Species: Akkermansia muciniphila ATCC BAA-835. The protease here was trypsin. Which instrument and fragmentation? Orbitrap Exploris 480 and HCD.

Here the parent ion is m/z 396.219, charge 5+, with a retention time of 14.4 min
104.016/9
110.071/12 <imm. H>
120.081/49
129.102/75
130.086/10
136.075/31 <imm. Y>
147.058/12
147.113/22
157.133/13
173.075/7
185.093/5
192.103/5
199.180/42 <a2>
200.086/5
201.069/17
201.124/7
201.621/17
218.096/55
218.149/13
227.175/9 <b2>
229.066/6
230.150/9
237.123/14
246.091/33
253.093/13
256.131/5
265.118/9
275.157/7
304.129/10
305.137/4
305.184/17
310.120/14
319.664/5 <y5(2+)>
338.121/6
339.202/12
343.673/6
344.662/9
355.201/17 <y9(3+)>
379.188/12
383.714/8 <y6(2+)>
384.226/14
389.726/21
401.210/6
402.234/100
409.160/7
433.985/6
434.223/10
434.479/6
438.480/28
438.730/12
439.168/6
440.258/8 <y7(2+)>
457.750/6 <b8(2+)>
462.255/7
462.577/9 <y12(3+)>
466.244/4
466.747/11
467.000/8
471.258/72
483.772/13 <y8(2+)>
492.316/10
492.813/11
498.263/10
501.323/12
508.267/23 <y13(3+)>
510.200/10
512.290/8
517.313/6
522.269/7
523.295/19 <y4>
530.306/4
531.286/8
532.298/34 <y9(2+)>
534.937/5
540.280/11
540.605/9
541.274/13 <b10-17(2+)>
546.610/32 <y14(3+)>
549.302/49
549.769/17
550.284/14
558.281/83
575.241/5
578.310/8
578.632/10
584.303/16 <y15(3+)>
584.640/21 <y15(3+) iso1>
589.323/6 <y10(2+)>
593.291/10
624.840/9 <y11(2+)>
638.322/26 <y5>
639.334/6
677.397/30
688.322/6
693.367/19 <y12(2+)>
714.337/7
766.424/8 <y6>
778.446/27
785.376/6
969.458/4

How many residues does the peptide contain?
Residues: 17.

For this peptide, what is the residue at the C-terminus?
Arginine, i.e. R.

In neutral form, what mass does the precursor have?
First m/z − 1.00728, then × 5: 1976.059 Da.

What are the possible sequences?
{"LLLDHHANPSLKDKYGR": "99%"}

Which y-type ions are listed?
y4, y5, y6, y7, y8, y9, y10, y11, y12, y13, y14 and y15.

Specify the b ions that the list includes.
b2 and b8.

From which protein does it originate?
Ankyrin (Amuc_1548, B2ULI2), residues 402 to 418.